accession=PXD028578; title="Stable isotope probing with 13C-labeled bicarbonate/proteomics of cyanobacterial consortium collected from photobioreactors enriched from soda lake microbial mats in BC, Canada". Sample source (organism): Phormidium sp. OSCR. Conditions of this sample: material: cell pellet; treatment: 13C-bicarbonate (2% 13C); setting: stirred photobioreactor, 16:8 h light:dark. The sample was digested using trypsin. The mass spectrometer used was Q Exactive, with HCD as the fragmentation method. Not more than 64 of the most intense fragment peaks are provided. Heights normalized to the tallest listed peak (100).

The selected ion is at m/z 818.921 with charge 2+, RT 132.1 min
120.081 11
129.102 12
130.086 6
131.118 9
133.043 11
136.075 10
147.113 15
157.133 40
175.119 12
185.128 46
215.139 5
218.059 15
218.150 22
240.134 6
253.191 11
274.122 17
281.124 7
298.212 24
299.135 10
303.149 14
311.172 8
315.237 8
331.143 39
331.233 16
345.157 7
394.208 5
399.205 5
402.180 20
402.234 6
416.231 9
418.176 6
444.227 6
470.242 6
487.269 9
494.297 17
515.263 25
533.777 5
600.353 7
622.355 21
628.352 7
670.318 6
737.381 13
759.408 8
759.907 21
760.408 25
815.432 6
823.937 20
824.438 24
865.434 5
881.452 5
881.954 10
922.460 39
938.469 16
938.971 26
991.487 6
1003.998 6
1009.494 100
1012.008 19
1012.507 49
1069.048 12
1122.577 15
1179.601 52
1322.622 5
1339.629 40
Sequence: ALIC(+57.02)GISGQDGAYLAK (confidence 0.99)
Elemental formula: C71H117N19O23S
Bonds covered: 13 of 15
Observed mass: 1635.827 Da
Peak annotations:
* 147.113 = y1
* 218.150 = y2
* 331.233 = y3
* 494.297 = y4
* 622.355 = y6
* 737.381 = y7
* 865.434 = y8
* 922.460 = y9
* 1009.494 = y10
* 1122.577 = y11
* 1179.601 = y12
* 1339.629 = y13
* 670.318 = y13^2+
* 185.128 = b2
* 298.212 = b3
* 515.263 = b5
* 628.352 = b6
* 129.102 = y1-H2O
* 130.086 = y1-NH3
* 991.487 = y10-H2O
* 157.133 = a2
* 487.269 = a5
* 600.353 = a6
* 218.059 = C(+57.02)G internal
* 274.122 = IC(+57.02) internal
* 331.143 = IC(+57.02)G internal
* 418.176 = C(+57.02)GIS internal
* 444.227 = LIC(+57.02)G internal
* 133.043 = imm. C(cam)
* 136.075 = imm. Y